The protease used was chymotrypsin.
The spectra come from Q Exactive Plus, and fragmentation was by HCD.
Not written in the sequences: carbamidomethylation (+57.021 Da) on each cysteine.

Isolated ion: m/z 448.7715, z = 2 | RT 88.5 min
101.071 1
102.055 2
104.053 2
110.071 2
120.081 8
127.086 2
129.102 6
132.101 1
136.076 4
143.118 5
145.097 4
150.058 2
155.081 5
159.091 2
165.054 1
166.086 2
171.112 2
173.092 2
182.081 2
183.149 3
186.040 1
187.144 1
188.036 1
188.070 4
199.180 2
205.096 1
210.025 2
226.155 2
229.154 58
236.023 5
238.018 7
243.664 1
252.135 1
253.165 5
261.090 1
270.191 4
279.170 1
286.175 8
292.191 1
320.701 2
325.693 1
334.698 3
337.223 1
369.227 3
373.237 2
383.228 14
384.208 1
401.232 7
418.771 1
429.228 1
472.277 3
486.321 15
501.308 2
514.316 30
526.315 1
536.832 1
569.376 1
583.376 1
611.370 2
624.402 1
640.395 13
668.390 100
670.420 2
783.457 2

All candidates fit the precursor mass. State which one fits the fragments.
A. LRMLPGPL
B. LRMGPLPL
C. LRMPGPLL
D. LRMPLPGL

LRMLPGPL, labeled A.

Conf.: 0.99
Labelled peaks: [(132.101, "y1"), (229.154, "y2"), (286.175, "y3"), (383.228, "y4"), (783.457, "y7"), (270.191, "b2"), (401.232, "b3"), (514.316, "b4"), (611.370, "b5"), (668.390, "b6"), (334.698, "b6 2+"), (253.165, "b2-NH3"), (384.208, "b3-NH3"), (325.693, "b6-H2O 2+"), (373.237, "a3"), (486.321, "a4"), (583.376, "a5"), (640.395, "a6"), (127.086, "internal PG-CO"), (155.081, "internal PG"), (252.135, "internal PGP"), (104.053, "immonium M")]